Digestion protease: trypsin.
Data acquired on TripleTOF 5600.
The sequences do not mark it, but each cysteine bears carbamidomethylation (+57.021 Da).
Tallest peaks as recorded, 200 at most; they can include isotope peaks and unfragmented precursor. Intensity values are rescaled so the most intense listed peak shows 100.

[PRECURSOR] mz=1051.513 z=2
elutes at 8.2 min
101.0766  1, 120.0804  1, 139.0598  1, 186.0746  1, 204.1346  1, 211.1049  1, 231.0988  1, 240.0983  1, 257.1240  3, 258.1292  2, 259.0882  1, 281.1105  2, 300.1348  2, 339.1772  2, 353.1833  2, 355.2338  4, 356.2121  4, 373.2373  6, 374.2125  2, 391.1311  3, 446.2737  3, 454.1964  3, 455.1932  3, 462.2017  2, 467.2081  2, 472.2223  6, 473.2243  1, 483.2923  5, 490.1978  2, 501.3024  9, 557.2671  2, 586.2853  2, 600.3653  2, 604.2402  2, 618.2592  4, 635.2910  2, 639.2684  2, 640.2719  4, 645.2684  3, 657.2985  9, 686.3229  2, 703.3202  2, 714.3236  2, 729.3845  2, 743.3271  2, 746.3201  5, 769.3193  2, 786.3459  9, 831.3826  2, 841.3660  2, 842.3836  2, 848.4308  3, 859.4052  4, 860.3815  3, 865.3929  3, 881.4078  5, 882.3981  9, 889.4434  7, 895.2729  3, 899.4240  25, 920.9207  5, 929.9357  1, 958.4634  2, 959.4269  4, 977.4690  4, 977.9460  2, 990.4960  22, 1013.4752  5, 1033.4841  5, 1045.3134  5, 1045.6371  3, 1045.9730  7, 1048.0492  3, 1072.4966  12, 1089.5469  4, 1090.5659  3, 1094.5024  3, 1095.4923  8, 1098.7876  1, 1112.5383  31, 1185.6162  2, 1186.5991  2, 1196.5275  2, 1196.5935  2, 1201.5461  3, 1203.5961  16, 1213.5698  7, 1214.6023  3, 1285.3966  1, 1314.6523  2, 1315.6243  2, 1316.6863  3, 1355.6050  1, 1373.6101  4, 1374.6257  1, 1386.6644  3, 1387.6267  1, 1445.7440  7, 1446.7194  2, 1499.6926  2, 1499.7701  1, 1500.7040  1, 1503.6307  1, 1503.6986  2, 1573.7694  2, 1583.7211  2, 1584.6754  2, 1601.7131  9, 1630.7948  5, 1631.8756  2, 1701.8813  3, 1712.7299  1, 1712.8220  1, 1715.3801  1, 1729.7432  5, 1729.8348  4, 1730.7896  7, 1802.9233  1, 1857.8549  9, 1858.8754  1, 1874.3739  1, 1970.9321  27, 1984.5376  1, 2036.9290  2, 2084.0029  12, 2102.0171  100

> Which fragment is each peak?
int(QQ) = 257.12, b3 = 300.13, y3-H2O = 355.23, y3-NH3 = 356.21, y3 = 373.24, int(TCE) = 391.13, b5-H2O = 454.20, b5-NH3 = 455.19, b5 = 472.22, b5 isotope = 473.22, y4-H2O = 483.29, int(VTCE) = 490.20, y4 = 501.30, y5 = 600.37, b7-NH3 = 640.27, b7 = 657.30, b8-NH3 = 769.32, b8 = 786.35, b9-H2O = 881.41, b9-NH3 = 882.40, y7 = 889.44, b9 = 899.42, y8 = 990.50, b10 = 1013.48, y9 = 1089.55, b11-H2O = 1094.50, b11-NH3 = 1095.49, b11 = 1112.54, y10-H2O = 1185.62, y10-NH3 = 1186.60, y10 = 1203.60, b12 = 1213.57, y11 = 1316.69, b13-H2O = 1355.61, b13 = 1373.61, y12 = 1445.74, y13 = 1573.77, b15-H2O = 1583.72, b15-NH3 = 1584.68, b15 = 1601.71, y14 = 1630.79, y15 = 1701.88, b16-NH3 = 1712.73, y16 = 1802.92, b17 = 1857.85, b18 = 1970.93, prec = 2102.02

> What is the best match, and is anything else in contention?
* GQNTAGQEINVTCEVQQLL [firm]

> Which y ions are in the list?
y3, y4, y5, y7, y8, y9, y10, y11, y12, y13, y14, y15 and y16.

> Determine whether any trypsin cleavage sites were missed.
Missed cleavages: none.